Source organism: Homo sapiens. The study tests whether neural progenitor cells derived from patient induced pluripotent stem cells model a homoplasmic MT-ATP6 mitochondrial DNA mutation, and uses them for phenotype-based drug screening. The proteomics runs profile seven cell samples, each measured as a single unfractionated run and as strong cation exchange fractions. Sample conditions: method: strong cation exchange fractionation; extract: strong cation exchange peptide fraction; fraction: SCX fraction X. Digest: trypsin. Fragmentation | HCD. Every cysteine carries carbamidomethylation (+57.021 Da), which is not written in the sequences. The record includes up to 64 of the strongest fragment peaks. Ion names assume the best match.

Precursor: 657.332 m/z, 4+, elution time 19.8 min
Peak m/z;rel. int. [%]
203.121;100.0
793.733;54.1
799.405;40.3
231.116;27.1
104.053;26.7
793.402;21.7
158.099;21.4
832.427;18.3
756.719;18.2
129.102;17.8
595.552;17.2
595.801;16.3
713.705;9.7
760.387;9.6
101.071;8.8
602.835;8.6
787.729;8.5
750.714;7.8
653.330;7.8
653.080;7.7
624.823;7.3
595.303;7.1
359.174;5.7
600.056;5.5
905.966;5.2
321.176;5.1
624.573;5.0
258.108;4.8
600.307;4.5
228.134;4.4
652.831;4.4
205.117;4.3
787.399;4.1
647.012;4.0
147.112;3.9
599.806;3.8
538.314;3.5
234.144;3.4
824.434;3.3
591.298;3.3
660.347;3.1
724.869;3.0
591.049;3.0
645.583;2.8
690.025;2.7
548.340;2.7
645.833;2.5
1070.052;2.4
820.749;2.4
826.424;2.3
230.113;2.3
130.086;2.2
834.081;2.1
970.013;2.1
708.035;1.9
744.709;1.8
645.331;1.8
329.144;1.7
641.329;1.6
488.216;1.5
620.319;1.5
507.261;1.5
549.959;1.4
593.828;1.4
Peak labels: 101.07 = Q immonium, 104.05 = M immonium, 129.10 = y1-H2O+, 130.09 = y1-NH3+, 147.11 = y1+, 203.12 = a2+, 228.13 = int(VQ), 230.11 = int(QE-CO), 231.12 = b2+, 234.14 = y2+, 258.11 = int(QE), 321.18 = y3+, 329.14 = int(QEA), 359.17 = b3+, 488.22 = b4+, 507.26 = y13+++, 538.31 = y9++, 548.34 = y5+, 549.96 = y14+++, 593.83 = y10-H2O++, 599.81 = y20++++, 600.06 = y20++++ isotope, 600.31 = y20++++ 2nd isotope, 602.84 = y10++, 624.57 = y21++++, 624.82 = y21++++ isotope, 647.01 = y16+++, 652.83 = precursor-H2O++++, 653.08 = precursor-NH3++++, 653.33 = precursor-NH3++++ isotope, 660.35 = y11++, 690.03 = y17+++, 713.71 = y18+++, 724.87 = y12++, 756.72 = y19+++, 760.39 = y13++, 799.41 = y20+++, 824.43 = y14++, 832.43 = y21+++, 905.97 = y15++, 970.01 = y16++, 1070.05 = y18++
Proposed peptide: MVQEAEKYKAEDEKQRDKVSSK - 0.99
Modifications: none | Formula: C110H184N32O40S | Backbone bonds with an ion: 17 of 21 | Taxon: Homo sapiens | Precursor neutral mass: 2625.299 Da | Residues the ladder does not order: K14-D17, K18-V19